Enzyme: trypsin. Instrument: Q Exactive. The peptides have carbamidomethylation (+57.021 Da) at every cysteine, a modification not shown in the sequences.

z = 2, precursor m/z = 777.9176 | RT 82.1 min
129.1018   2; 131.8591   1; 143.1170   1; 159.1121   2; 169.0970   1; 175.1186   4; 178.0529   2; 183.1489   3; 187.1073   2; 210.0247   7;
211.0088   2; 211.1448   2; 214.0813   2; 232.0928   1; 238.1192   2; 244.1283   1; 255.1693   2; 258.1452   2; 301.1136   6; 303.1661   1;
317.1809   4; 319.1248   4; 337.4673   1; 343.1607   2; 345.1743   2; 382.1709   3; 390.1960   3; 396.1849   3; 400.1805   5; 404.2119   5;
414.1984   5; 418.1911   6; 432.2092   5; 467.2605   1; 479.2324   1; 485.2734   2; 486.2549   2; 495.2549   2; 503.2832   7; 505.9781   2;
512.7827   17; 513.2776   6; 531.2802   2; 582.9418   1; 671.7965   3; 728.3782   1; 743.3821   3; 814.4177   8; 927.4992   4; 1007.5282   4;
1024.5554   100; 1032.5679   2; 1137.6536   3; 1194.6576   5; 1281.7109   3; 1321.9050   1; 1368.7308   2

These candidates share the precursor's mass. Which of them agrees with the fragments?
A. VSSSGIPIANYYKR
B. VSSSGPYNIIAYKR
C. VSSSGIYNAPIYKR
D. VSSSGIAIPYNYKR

Answer: A

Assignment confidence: 99%
Matched peaks:
- y1, 175.1186
- y5, 743.3821
- y6, 814.4177
- y7, 927.4992
- y8, 1024.5554
- y8++, 512.7827
- y9, 1137.6536
- y10, 1194.6576
- y11, 1281.7109
- y12, 1368.7308
- y13++, 728.3782
- b2, 187.1073
- b5, 418.1911
- b6, 531.2802
- y8-NH3, 1007.5282
- b2-H2O, 169.0970
- b4-H2O, 343.1607
- b5-H2O, 400.1805
- a2, 159.1121
- a5, 390.1960
- a6, 503.2832
- int(IP-CO), 183.1489
- int(IP), 211.1448
- int(SSG-H2O), 214.0813
- int(SSG), 232.0928
- int(SGI), 258.1452
- int(SSSG), 319.1248
- int(SSGI), 345.1743